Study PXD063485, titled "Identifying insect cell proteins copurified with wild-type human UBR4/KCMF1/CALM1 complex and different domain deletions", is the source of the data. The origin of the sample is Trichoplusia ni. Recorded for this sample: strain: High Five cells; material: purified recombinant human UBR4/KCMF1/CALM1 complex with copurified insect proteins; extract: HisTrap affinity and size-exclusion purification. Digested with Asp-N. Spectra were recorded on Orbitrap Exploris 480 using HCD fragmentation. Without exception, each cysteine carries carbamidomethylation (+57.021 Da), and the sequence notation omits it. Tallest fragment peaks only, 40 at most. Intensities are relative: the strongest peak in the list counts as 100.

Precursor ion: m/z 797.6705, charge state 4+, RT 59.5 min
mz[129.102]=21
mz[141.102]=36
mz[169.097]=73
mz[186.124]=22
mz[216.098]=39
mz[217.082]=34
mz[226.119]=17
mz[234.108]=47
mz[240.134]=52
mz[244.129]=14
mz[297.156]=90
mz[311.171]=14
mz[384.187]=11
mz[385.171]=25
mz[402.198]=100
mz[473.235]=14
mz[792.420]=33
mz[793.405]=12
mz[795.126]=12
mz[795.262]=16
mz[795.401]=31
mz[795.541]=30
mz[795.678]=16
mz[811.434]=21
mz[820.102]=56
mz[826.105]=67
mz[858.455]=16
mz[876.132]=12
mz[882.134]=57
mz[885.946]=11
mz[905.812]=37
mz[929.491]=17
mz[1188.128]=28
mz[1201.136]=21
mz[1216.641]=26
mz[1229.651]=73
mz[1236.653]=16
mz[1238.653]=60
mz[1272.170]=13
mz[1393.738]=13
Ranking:
#1 DKAAFMGTLKKDRIREEAAATATPAAAPAQS | 90%
PTMs: none
Molecular formula: C136H227N41O45S
Calculated mass: 3186.6455 Da
Mass error: +2.3 ppm
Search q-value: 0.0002
Source protein: 60S ribosomal protein L3 (LOC113506956, A0A7E5WYP5)
Position in protein: 384-414
Neutral mass: 3186.653 Da
Stretches of unproven order: D1-K2, A3-A22, P28-A29, Q30-S31
Explained peaks: 402.198 is y4, 297.156 is b3-H2O, 1229.651 is b23-H2O^2+, 169.097 is internal PA, 826.105 is b23^3+, 1238.653 is b23^2+, 882.134 is b25^3+, 240.134 is internal PAA, 234.108 is y2, 216.098 is y2-H2O, 905.812 is b26^3+, 141.102 is internal PA-CO, 217.082 is y2-NH3, 792.420 is b22^3+, 795.401 is y9-H2O, 1188.128 is b22^2+, 385.171 is y4-NH3, 929.491 is b27^3+, 226.119 is b2-H2O, 858.455 is b24^3+, 473.235 is y5, 244.129 is b2, 311.171 is internal PAAA, 1393.738 is b27^2+, 793.405 is precursor-NH3^4+, 384.187 is y4-H2O